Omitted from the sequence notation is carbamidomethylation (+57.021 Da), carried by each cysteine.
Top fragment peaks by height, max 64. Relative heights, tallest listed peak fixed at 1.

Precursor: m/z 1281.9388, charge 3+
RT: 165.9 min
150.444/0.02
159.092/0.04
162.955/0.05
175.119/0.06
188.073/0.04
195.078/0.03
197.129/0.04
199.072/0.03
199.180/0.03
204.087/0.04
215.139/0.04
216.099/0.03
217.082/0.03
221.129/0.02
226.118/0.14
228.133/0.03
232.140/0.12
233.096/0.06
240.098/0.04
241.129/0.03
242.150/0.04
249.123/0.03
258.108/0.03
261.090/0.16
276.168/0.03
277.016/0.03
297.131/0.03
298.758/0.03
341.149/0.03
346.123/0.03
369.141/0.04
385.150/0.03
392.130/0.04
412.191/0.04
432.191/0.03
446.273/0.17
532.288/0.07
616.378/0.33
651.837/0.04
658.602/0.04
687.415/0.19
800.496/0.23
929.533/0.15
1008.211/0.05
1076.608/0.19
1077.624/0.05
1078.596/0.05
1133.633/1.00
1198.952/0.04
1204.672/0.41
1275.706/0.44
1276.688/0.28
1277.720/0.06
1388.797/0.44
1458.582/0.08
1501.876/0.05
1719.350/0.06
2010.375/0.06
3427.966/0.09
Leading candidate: MEMFFKDDANNDPQWSEEQLLAAGFELAGLTIGR
How sure: highly likely
PTMs: none
Chemical formula: C170H255N43O55S2
Theoretical neutral mass: 3842.7920 Da
Explained intensity: 75%
Neutral mass: 3842.795 Da
Ion assignments:
imm. W: 159.09
y1: 175.12
internal LT-H2O: 197.13
internal SE-H2O: 199.07
internal LT: 215.14
internal SE: 217.08
internal PQ: 226.12
y2: 232.14
a2: 233.10
internal EQ-H2O: 240.10
internal QL: 242.15
internal EQ: 258.11
b2: 261.09
internal SEE: 346.12
b3: 392.13
y4: 446.27
y6: 616.38
y7: 687.42
y8: 800.50
y9: 929.53
y10: 1076.61
y11: 1133.63
y12: 1204.67
y13: 1275.71
y14: 1388.80
b12: 1458.58
y15: 1501.88

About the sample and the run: Sample conditions: organism: Carassius carassius. Peptides were generated by digestion with trypsin. The instrument was Q Exactive.